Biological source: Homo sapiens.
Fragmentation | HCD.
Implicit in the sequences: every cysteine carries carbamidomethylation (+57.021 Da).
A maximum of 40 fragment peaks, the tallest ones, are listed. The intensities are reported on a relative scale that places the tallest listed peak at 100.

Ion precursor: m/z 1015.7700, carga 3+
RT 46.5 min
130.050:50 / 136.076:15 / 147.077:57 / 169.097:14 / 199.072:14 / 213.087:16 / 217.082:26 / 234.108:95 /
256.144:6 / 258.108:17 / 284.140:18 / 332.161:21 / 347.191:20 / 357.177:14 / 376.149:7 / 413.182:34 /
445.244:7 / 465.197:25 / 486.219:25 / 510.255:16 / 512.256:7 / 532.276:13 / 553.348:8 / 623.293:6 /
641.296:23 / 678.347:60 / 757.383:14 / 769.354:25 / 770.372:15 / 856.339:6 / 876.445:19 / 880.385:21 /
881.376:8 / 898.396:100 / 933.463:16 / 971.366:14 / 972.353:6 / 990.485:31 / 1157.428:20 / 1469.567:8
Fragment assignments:
y1+ +Q: 147.077
y2+ +S: 234.108
y3+ +L: 347.191
y4+ +Y: 510.255
y6+ +PA: 678.347
y8+ +PT: 876.445
y9+ +G: 933.463
y10+ +G: 990.485
b3+ +LDQ: 357.177
b4+ +E: 486.219
b6+ +PW: 769.354
b7+ +E: 898.396
y1-NH3+: 130.050
y2-NH3+: 217.082
b7-H2O+: 880.385
b7-NH3+: 881.376
internal PA: 169.097
internal PW-CO: 256.144
internal QE: 258.108
internal PW: 284.140
internal PAY: 332.161
internal EPW: 413.182
internal PAYL: 445.244
internal PAYLS: 532.276
imm. Y: 136.076
Sequence: LDQEPWEPGGQEEEEDGEGGPTPAYLSQ isolated at M+1, 90%
Modifications: none; Explained intensity: 79%; Residues the ladder does not order: L1-Q3, P5-W6, P8-E18, P21-T22, P23-A24